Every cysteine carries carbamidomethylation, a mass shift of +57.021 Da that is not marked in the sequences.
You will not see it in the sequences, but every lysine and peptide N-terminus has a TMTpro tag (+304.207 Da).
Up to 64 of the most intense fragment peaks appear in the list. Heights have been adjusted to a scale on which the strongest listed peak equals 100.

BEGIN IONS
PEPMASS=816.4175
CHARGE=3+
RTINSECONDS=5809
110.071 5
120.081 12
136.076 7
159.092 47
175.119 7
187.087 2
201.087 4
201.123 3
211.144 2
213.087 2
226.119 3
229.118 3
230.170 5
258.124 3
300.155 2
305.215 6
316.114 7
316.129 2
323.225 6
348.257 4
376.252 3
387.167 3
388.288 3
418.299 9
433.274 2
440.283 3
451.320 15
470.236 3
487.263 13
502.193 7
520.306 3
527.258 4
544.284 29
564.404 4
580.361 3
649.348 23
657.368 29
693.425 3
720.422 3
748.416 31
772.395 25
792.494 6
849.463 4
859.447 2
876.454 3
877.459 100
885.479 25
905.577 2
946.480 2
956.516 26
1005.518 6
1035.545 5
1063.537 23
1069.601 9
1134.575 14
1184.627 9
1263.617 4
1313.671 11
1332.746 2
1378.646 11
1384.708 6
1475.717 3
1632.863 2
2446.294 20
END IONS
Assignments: 159.092 immonium W | 175.119 y1 | 201.087 int(AE) | 201.123 int(EV-CO) | 226.119 int(PQ) | 229.118 int(EV) | 258.124 int(WA) | 300.155 int(DLA) | 305.215 whole tag | 316.114 int(AED) | 316.129 int(EW) | 348.257 a1 | 376.252 b1 | 387.167 int(EWA) | 433.274 b2 | 470.236 y4-NH3 | 487.263 y4 | 502.193 int(WAED) | 520.306 b3 | 527.258 y5-NH3 | 544.284 y5 | 649.348 b4 | 657.368 y6 | 720.422 a5 | 748.416 b5 | 772.395 y7 | 849.463 a6 | 859.447 b6-H2O | 877.459 b6 | 885.479 y8 | 956.516 y9 | 1035.545 a7 | 1063.537 b7 | 1069.601 y10 | 1134.575 b8 | 1184.627 y11 | 1263.617 b9 | 1313.671 y12 | 1378.646 b10 | 1384.708 y13
First choice: AGSEVEWAEDLALDLGPQSR - 99%
Elemental formula: C100[13C]7H168N26[15N]2O37 | Precursor mass error: +0.2 ppm | Share of listed intensity explained: 80% | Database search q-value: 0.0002 | From protein: C2CD2-like (C2cd2l, F7EUW3) | Position in protein: 328-347 | Species: Rattus norvegicus

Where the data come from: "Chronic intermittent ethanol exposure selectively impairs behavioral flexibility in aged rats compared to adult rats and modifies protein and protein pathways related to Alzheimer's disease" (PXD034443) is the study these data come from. In terms of species, the sample is from Rattus norvegicus. Experimental condition: material: hippocampus; time: young adult (8 weeks old at start); tmt mix: ethanol gavage and water gavage rats; fraction: 14. Proteolysis: trypsin. The data come from Q Exactive HF.